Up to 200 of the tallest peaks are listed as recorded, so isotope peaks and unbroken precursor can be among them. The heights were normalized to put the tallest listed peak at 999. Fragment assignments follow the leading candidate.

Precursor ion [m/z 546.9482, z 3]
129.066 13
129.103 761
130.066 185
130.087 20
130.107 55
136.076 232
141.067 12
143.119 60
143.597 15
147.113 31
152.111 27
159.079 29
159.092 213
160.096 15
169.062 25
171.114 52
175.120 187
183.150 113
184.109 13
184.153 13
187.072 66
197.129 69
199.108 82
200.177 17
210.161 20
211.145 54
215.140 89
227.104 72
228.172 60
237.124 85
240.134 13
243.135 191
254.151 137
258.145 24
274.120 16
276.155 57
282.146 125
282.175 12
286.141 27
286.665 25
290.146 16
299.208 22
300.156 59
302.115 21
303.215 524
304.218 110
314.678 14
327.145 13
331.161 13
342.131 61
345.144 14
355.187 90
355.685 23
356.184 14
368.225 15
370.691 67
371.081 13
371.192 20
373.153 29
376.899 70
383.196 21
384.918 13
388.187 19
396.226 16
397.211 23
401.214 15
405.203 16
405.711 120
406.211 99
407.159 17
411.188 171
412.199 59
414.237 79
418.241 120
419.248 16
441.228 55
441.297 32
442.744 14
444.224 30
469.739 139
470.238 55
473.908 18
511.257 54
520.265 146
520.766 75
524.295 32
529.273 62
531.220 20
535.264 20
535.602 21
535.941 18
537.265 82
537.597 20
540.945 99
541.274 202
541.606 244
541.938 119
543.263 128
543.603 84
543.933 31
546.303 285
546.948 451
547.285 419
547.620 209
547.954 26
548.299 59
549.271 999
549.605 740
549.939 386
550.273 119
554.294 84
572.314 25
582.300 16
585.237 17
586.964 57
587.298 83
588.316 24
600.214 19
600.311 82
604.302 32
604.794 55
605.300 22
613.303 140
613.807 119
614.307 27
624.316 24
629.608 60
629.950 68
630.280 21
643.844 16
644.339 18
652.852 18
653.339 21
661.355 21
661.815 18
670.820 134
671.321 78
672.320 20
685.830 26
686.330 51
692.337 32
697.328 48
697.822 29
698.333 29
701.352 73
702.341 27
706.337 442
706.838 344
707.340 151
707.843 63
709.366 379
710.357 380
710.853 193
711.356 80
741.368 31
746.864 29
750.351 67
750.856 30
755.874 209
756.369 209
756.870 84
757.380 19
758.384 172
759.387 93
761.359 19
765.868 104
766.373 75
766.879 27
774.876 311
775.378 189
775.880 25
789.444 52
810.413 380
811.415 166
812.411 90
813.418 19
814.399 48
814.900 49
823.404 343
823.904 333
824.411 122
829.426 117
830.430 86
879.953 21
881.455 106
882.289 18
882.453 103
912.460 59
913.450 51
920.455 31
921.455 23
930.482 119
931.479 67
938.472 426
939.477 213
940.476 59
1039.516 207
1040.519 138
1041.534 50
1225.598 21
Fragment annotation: 175.120 (y1), 303.215 (y2), 152.111 (y2++), 418.241 (y3), 709.366 (y5), 355.187 (y5++), 810.413 (y6), 405.711 (y6++), 881.455 (y7), 441.228 (y7++), 938.472 (y8), 469.739 (y8++), 1039.516 (y9), 520.265 (y9++), 1225.598 (y10), 613.303 (y10++), 670.820 (y11++), 706.337 (y12++), 755.874 (y13++), 228.172 (b2), 299.208 (b3), 414.237 (b4), 600.311 (b5), 758.384 (b7), 829.426 (b8), 930.482 (b9), 143.597 (y2-NH3++), 401.214 (y3-NH3), 529.273 (y4-NH3), 692.337 (y5-NH3), 920.455 (y8-H2O), 511.257 (y9-H2O++), 604.302 (y10-H2O++), 604.794 (y10-NH3++), 661.815 (y11-H2O++), 697.328 (y12-H2O++), 746.864 (y13-H2O++), 210.161 (b2-H2O), 211.145 (b2-NH3), 396.226 (b4-H2O), 397.211 (b4-NH3), 199.108 (b4-NH3++), 582.300 (b5-H2O), 741.368 (b7-NH3), 370.691 (b7-H2O++), 912.460 (b9-H2O), 913.450 (b9-NH3), 200.177 (a2), 540.945 (precursor-H2O+++), 541.274 (precursor-NH3+++), 546.948 (precursor+++), 129.066 (internal GA), 141.067 (internal TG-H2O), 143.119 (internal VA-CO), 159.079 (internal TG), 171.114 (internal VA), 187.072 (internal AD), 274.120 (internal DW-CO), 286.141 (internal VAD), 302.115 (internal DW), 331.161 (internal TGAT), 373.153 (internal ADW), 407.159 (internal YQD), 136.076 (Y immonium), 159.092 (W immonium), 160.096 (W immonium isotope), 304.218 (y2 isotope), 355.685 (y5++ isotope), 356.184 (y5++ 2nd isotope), 371.192 (b7-H2O++ isotope), 406.211 (y6++ isotope), 419.248 (y3 isotope), 470.238 (y8++ isotope), 520.766 (y9++ isotope), 541.606 (precursor-NH3+++ isotope), 541.938 (precursor-NH3+++ 2nd isotope), 547.285 (precursor+++ isotope), 547.620 (precursor+++ 2nd isotope), 547.954 (precursor+++ 3rd isotope), 605.300 (y10-NH3++ isotope), 613.807 (y10++ isotope), 614.307 (y10++ 2nd isotope), 671.321 (y11++ isotope), 706.838 (y12++ isotope), 707.340 (y12++ 2nd isotope), 707.843 (y12++ 3rd isotope), 756.369 (y13++ isotope), 756.870 (y13++ 2nd isotope), 759.387 (b7 isotope), 811.415 (y6 isotope), 812.411 (y6 2nd isotope), 813.418 (y6 3rd isotope), 830.430 (b8 isotope), 882.453 (y7 isotope), 921.455 (y8-H2O isotope), 931.479 (b9 isotope), 939.477 (y8 isotope), 940.476 (y8 2nd isotope), 1040.519 (y9 isotope)
What it could be:
1. KVADWTGATYQDKR, firm
PTMs: none | Monoisotopic mass: 1637.8162 Da | Matched intensity: 53% | From protein: Eukaryotic translation initiation factor 3 subunit D (EIF3D, O15371) | Position in protein: 41-54 | Order not fixed by the main ion series: Y10-Q11

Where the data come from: The biological material was derived from Homo sapiens. Fragmentation mode: HCD.